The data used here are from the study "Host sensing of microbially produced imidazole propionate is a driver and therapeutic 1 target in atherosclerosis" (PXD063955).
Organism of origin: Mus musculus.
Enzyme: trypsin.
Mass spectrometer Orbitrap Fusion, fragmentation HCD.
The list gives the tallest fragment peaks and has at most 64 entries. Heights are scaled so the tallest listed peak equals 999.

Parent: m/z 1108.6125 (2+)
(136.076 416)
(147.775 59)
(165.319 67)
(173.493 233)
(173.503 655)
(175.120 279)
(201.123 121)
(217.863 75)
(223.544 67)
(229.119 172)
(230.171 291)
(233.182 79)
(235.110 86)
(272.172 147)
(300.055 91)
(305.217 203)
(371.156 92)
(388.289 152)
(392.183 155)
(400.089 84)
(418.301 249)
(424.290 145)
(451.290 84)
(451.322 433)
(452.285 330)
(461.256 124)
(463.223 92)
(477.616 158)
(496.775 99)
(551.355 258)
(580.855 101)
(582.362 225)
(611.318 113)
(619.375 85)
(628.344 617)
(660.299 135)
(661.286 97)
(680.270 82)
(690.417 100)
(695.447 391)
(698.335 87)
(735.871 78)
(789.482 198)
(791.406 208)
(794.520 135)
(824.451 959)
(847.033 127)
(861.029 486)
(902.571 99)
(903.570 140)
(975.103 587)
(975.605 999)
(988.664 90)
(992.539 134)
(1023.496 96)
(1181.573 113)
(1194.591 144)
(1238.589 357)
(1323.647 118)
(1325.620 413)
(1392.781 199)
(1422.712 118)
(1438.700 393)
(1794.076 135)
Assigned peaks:
ion	m/z
tag ion	305.22
internal GTDP	371.16
a1	424.29
y1	451.32
b1	452.29
b2	551.36
y2	582.36
y3	695.45
y4	794.52
b5	824.45
b7	992.54
b9	1194.59
b10	1323.65
y10	1392.78
b11	1422.71
Top hit: [+304.2071]-FVGTDPASDEVVLMK[+304.2071]
Conf.: near certain
Molecular formula: C87[13C]14H164N18[15N]4O30S
Mass error: +2.2 ppm
Intensity explained: 28%
Bond coverage: 10 of 14
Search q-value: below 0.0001
Organism: Mus musculus
Precursor neutral mass: 2215.210 Da
Order not shown by the fragments: G3-D5, P6-A7, S8-D9